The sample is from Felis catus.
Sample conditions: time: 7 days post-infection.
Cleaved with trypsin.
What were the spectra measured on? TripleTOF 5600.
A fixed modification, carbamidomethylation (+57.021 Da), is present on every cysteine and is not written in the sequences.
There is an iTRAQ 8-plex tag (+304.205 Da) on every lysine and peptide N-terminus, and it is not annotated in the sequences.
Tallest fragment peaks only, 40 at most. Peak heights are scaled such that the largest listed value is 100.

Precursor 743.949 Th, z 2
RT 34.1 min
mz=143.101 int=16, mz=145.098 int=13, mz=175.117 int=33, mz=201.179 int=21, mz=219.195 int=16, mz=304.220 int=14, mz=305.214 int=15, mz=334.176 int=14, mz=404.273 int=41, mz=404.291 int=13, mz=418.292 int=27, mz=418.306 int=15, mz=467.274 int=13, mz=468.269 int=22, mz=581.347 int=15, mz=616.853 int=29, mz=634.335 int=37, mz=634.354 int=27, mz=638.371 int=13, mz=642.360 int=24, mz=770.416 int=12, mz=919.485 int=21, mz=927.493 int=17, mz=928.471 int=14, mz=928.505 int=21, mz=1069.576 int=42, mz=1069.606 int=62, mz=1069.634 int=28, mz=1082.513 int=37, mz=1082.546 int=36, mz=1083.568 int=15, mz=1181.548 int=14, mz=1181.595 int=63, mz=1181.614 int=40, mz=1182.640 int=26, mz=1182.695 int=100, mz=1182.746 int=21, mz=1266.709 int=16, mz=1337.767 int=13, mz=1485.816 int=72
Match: LSVLQPQIER
How sure: probable
Mods: only the fixed ones; Theoretical neutral mass: 1485.8822 Da; Explained intensity: 16%; Bond coverage: 4 of 9; Protein match: Dystrophin (DMD, A0ABI7Z5W7); Position in protein: 879-888
Interpreted peaks:
mz=143.101 int=16 ?, mz=145.098 int=13 ?, mz=175.117 int=33 y1, mz=201.179 int=21 ?, mz=219.195 int=16 ?, mz=304.220 int=14 ?, mz=305.214 int=15 tag ion, mz=334.176 int=14 ?, mz=404.273 int=41 ?, mz=404.291 int=13 ?, mz=418.292 int=27 b1, mz=418.306 int=15 ?, mz=467.274 int=13 ?, mz=468.269 int=22 ?, mz=581.347 int=15 ?, mz=616.853 int=29 ?, mz=634.335 int=37 ?, mz=634.354 int=27 ?, mz=638.371 int=13 ?, mz=642.360 int=24 y5, mz=770.416 int=12 y6, mz=919.485 int=21 ?, mz=927.493 int=17 ?, mz=928.471 int=14 ?, mz=928.505 int=21 ?, mz=1069.576 int=42 ?, mz=1069.606 int=62 y9, mz=1069.634 int=28 ?, mz=1082.513 int=37 ?, mz=1082.546 int=36 ?, mz=1083.568 int=15 ?, mz=1181.548 int=14 ?, mz=1181.595 int=63 ?, mz=1181.614 int=40 ?, mz=1182.640 int=26 ?, mz=1182.695 int=100 ?, mz=1182.746 int=21 ?, mz=1266.709 int=16 ?, mz=1337.767 int=13 ?, mz=1485.816 int=72 ?